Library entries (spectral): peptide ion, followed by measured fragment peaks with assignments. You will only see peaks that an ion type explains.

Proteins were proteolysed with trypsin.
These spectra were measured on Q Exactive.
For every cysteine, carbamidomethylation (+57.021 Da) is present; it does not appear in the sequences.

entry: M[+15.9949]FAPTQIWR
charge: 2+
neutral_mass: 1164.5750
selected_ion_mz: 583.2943
mz: [86.097, 120.081, 159.093, 171.113, 175.119, 199.108, 231.113, 267.116, 295.111, 302.150, 309.156, 327.166, 338.150, 344.172, 348.138, 361.197, 366.148, 398.204, 400.724, 440.252, 474.284, 551.293, 602.340, 626.328, 703.390, 783.415, 800.440, 871.479, 1018.550]
intensity: [301, 161, 31, 14, 217, 23, 176, 331, 368, 218, 37, 74, 20, 23, 38, 63, 301, 18, 65, 49, 41, 19, 68, 14, 66, 49, 999, 347, 58]
assignment: ["imm(L/I)", "imm(F)", "imm(W)", "internal PT-28", "y1", "internal PT", "b2-64", "a2", "b2", "b3-64", "internal PTQ-18", "internal PTQ", "a3", "y2-17", "b3-18", "y2", "b3", "internal APTQ", "y6^2+", "internal PTQI", "y3", "precursor-64^2+", "y4", "internal PTQIW", "y5", "y6-17", "y6", "y7", "y8"]
Conf.: 0.99